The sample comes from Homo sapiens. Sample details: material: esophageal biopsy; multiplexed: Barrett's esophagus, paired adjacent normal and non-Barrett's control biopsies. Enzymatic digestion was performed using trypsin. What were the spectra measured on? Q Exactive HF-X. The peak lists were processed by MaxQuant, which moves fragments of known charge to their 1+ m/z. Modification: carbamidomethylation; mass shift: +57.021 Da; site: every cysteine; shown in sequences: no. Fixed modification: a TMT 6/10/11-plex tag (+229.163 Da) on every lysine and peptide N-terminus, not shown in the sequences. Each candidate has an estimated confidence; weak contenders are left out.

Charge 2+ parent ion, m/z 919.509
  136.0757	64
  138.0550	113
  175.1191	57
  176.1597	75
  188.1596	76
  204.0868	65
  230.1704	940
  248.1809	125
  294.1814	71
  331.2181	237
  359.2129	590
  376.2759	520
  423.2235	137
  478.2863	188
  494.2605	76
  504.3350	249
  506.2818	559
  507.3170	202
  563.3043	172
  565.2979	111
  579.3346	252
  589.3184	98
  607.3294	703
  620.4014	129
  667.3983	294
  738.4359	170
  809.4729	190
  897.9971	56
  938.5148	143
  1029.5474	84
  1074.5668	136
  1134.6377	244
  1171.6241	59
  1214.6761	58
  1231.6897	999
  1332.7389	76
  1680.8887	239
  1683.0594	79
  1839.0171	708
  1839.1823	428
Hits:
- EFTPPVQ(deam)AAYQK, 99%
PTMs: deamidation on Q7; Elemental formula: C80[13C]8H134N16[15N]2O24; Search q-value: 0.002; Protein match: Hemoglobin subunit beta (HBB, P68871); Position in protein: 122-133; Organism: Homo sapiens; Residues the ladder does not order: P5-V6
Peak annotations: 136.0757 [imm Y] | 230.1704 [tag ion] | 294.1814 [internal-PPV] | 331.2181 [a1] | 359.2129 [b1] | 376.2759 [y1] | 423.2235 [internal-PPVQ(deam)] | 478.2863 [a2] | 494.2605 [internal-PPVQ(deam)A] | 504.3350 [y2] | 506.2818 [b2] | 565.2979 [internal-PPVQ(deam)AA] | 579.3346 [a3] | 589.3184 [b3-H2O] | 607.3294 [b3] | 667.3983 [y3] | 738.4359 [y4] | 809.4729 [y5] | 938.5148 [y6] | 1029.5474 [b7] | 1134.6377 [y8] | 1171.6241 [b9] | 1231.6897 [y9] | 1332.7389 [y10]